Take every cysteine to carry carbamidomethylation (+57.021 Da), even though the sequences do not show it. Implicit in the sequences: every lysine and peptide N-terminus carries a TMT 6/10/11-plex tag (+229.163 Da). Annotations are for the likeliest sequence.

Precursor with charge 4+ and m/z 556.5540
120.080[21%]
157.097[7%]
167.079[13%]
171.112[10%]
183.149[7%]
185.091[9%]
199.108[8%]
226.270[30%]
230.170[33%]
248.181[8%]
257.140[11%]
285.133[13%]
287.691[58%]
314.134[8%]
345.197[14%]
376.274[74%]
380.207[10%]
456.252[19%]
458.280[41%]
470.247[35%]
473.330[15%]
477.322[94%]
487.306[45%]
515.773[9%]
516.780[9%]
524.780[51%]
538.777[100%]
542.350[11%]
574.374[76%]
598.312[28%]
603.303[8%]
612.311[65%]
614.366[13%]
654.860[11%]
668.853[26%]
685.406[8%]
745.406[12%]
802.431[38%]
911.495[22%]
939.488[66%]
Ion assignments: 376.274 y1 +K, 477.322 y2 +T, 574.374 y3 +P, 287.691 y3^2, 345.197 b1 +D, 458.280 b2 +L, 614.366 b4 +VG, 745.406 b5 +M, 802.431 b6 +G, 939.488 b7 +H, 470.247 b7^2, 538.777 b8^2 +H, 612.311 b9^2 +F, 668.853 b10^2 +L, 685.406 y4-H2O, 603.303 b9-H2O^2, 911.495 a7, 157.097 int VG, 167.079 int PS-H2O, 171.112 int PT-CO, 185.091 int PS, 199.108 int PT, 257.140 int HF-CO, 285.133 int HF, 314.134 int PSE, 120.080 Imm-F, 230.170 whole tag
Best candidate: DLVGMGHHFLPSEPTK 99%
PTMs: only the fixed ones | Formula: C95[13C]8H161N23[15N]2O27S | Error: -2.5 ppm | From protein: Polyhomeotic-like protein 2 (PHC2, Q8IXK0) | Neutral mass: 2222.187 Da | Residues the ladder does not order: V3-G4, P11-E13

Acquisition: Species of origin: Homo sapiens. Cleavage enzyme: trypsin. The measurements used Orbitrap Fusion as the mass spectrometer and HCD for fragmentation.